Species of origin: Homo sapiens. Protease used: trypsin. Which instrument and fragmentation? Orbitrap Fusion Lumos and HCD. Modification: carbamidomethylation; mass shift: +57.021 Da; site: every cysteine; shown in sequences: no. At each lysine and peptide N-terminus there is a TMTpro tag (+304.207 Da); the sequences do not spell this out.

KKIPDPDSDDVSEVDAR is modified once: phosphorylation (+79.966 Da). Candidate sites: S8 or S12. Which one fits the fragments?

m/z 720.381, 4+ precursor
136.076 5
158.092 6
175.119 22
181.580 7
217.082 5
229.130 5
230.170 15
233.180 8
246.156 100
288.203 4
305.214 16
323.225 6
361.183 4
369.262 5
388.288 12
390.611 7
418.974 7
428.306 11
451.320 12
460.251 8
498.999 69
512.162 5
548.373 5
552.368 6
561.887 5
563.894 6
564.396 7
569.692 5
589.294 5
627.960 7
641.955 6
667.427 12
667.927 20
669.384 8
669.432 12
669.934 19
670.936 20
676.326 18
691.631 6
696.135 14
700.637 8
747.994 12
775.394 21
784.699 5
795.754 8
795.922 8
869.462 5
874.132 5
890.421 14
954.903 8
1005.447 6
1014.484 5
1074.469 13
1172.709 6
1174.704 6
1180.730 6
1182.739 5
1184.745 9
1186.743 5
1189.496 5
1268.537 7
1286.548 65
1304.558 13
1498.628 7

S8 carries the modification: KKIPDPDS(ph)DDVSEVDAR. For y6 at 676.326, y7 at 775.394 and y8 at 890.421, S8 gives a match and placement on S12 gives none.

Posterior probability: 99%
Peak assignments: 175.119 is y1, 246.156 is y2, 361.183 is y3, 460.251 is y4, 589.294 is y5, 676.326 is y6, 775.394 is y7, 890.421 is y8, 1005.447 is y9, 369.262 is b1^2, 390.611 is b2^3, 641.955 is b3^2, 428.306 is b3^3, 747.994 is b5^2, 498.999 is b5^3, 569.692 is b7^3, 158.092 is y1-NH3, 229.130 is y2-NH3, 1074.469 is y10-H3PO4, 1189.496 is y11-H3PO4, 1286.548 is y12-H3PO4, 1498.628 is y14-H3PO4, 217.082 is internal-SE, 305.214 is tag ion